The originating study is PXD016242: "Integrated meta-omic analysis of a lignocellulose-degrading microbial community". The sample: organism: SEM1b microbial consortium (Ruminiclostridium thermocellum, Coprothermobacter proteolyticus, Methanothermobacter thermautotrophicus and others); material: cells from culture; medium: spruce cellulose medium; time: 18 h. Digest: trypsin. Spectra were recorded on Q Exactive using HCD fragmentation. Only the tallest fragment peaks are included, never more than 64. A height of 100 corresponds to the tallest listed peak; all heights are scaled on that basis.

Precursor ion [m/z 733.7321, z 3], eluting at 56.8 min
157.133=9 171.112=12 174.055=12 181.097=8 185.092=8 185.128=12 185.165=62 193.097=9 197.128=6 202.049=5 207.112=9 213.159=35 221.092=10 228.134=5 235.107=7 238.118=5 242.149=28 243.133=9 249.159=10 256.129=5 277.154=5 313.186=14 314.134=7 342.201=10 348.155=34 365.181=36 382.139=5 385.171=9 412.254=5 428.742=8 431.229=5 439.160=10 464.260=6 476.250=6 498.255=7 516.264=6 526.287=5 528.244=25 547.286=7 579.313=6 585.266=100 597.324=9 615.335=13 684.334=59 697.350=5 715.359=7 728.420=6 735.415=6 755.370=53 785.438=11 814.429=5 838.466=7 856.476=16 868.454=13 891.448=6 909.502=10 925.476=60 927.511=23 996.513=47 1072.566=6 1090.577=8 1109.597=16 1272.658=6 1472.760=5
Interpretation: VIETTALGAAYLAGLAVGYW(+31.99)K, 90%
Modifications: dioxidation on W20 | Elemental formula: C103H159N23O30 | Calculated monoisotopic mass: 2198.1623 Da | Intensity explained: 84% | Backbone bonds with an ion: 16 of 20
Marked peaks: 585.266 y4; 185.165 a2; 925.476 y8; 684.334 y5; 755.370 y6; 996.513 y9; 365.181 y2; 213.159 b2; 348.155 y2-17; 242.149 internal-ALG; 528.244 y3; 927.511 b10; 856.476 b9; 1109.597 y10; 313.186 internal-ALGA; 868.454 y7; 615.335 b6; 185.128 internal-AL; 171.112 internal-LG; 785.438 b8; 342.201 b3; 249.159 internal-YL-28; 439.160 internal-GYW(+31.99); 909.502 b10-18; 221.092 internal-GY; 207.112 internal-AY-28; 193.097 internal-GY-28; 243.133 internal-IE; 597.324 b6-18; 157.133 internal-AL-28; 1090.577 b11; 838.466 b9-18; 235.107 internal-AY; 728.420 b7; 1272.658 y11; 1072.566 b11-18; 526.287 b5-18; 277.154 internal-YL; 228.134 internal-AVG; 382.139 internal-YW(+31.99)